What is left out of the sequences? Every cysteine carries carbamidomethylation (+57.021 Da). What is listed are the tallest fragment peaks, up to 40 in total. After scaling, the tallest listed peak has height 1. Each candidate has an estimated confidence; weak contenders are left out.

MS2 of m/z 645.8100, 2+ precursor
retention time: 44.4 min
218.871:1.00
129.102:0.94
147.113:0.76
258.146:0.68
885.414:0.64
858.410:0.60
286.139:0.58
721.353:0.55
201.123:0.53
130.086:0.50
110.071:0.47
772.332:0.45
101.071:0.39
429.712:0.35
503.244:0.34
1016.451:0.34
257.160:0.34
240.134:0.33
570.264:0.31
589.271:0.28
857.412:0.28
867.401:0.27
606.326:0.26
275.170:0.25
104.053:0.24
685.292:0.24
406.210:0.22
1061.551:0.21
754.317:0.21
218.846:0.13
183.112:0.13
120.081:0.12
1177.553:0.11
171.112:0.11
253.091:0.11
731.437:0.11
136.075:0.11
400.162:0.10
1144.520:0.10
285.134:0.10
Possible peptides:
  LGDFHDSLMQK - 99%
Modifications: none; Calculated monoisotopic mass: 1289.6074 Da; Mass error: -1.5 ppm; Explained intensity: 85%; Backbone bonds with an ion: 10 of 10; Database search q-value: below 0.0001; Source protein: Ryanodine receptor (RyR, Q24498); Location: 2094-2104; Taxon: Drosophila melanogaster; Order taken from the database: none
Annotation: 147.113 y1 +K, 275.170 y2 +Q, 406.210 y3 +M, 606.326 y5 +SL, 721.353 y6 +D, 858.410 y7 +H, 429.712 y7²⁺, 503.244 y8²⁺ +F, 589.271 y10²⁺ +GD, 171.112 b2 +LG, 286.139 b3 +D, 570.264 b5 +FH, 685.292 b6 +D, 772.332 b7 +S, 885.414 b8 +L, 1016.451 b9 +M, 1144.520 b10 +Q, 129.102 y1-H2O, 130.086 y1-NH3, 257.160 y2-H2O, 754.317 b7-H2O, 867.401 b8-H2O, 258.146 a3, 857.412 a8, 183.112 internal-SL-H2O, 201.123 internal-SL, 253.091 internal-HD, 285.134 internal-FH, 400.162 internal-DFH, 101.071 Imm-Q, 104.053 Imm-M, 110.071 Imm-H, 120.081 Imm-F

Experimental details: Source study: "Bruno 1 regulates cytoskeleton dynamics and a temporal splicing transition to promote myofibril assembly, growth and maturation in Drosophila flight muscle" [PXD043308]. Biological source: Drosophila melanogaster. Cleavage enzyme: trypsin. Spectra were acquired by HCD fragmentation; the instrument was Q Exactive HF.